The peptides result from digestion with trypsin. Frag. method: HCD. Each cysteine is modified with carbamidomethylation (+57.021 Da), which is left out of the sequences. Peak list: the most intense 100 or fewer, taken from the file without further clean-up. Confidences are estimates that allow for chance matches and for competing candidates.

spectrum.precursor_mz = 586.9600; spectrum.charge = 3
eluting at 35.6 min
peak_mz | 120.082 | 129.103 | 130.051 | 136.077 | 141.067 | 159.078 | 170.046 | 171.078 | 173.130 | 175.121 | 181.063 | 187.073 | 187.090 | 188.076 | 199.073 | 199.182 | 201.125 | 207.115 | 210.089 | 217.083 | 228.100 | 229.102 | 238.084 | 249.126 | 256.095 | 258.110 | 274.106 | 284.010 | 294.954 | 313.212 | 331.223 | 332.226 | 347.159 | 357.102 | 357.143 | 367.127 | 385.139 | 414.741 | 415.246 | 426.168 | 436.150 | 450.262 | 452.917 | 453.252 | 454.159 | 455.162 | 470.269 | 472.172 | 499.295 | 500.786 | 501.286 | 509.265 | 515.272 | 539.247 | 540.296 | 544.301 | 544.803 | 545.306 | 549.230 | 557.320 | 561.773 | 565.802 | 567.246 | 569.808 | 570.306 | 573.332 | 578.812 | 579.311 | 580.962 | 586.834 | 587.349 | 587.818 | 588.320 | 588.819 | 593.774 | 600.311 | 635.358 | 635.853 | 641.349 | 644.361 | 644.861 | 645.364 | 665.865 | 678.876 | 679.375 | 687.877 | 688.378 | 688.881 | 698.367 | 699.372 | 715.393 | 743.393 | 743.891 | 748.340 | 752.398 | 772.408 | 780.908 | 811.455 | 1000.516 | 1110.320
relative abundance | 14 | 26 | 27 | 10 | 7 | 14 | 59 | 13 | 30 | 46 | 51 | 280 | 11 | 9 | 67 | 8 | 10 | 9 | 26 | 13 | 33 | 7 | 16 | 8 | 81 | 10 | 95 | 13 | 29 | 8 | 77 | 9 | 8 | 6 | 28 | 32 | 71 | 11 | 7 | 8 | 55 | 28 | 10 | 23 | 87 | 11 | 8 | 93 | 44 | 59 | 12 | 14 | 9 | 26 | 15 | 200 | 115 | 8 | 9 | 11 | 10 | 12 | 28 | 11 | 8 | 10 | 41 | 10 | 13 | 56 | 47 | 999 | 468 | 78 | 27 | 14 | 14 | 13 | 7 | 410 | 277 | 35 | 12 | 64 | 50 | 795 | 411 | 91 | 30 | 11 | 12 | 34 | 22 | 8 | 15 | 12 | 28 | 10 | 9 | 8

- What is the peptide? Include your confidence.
  1. (pyro)-QSGESLSSTALGTPERR [very likely]

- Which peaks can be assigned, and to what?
  141.067: GT-H2O internal | 159.078: GT internal | 171.078: a2 | 173.130: SL-CO internal | 175.121: y1 | 181.063: b2-H2O | 187.073: GE internal | 188.076: GE internal 13C | 199.073: b2 | 201.125: SL internal | 217.083: ES internal | 228.100: a3 | 229.102: a3 13C | 238.084: b3-H2O | 256.095: b3 | 274.106: SGE internal | 313.212: y2-H2O | 331.223: y2 | 332.226: y2 13C | 347.159: SSTA internal | 357.143: a4 | 367.127: b4-H2O | 385.139: b4 | 414.741: y7²⁺ | 415.246: y7²⁺ 13C | 450.262: y8²⁺ | 454.159: b5-H2O | 455.162: b5-H2O 13C | 472.172: b5 | 500.786: y9²⁺ | 501.286: y9²⁺ 13C | 540.296: y4-NH3 | 544.301: y10²⁺ | 544.803: y10²⁺ 13C | 545.306: y10²⁺ 13C2 | 557.320: y4 | 567.246: b6-H2O | 578.812: y11-H2O²⁺ | 579.311: y11-H2O²⁺ 13C | 580.962: precursor-H2O³⁺ | 635.358: y12-H2O²⁺ | 644.361: y12²⁺ | 644.861: y12²⁺ 13C | 645.364: y12²⁺ 13C2 | 678.876: y13-H2O²⁺ | 679.375: y13-H2O²⁺ 13C | 687.877: y13²⁺ | 688.378: y13²⁺ 13C | 688.881: y13²⁺ 13C2 | 698.367: y6-NH3 | 699.372: y6-NH3 13C | 715.393: y6 | 743.393: y14-H2O²⁺ | 743.891: y14-H2O²⁺ 13C | 752.398: y14²⁺ | 780.908: y15²⁺ | 811.455: y7-NH3

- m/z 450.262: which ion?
  The peak at m/z 450.262 is assigned to y8²⁺, which represents the last 8 residues (ALGTPERR), charge 2+.

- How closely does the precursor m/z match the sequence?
  Compared with the calculated m/z (586.9587), the error amounts to +2.1 ppm.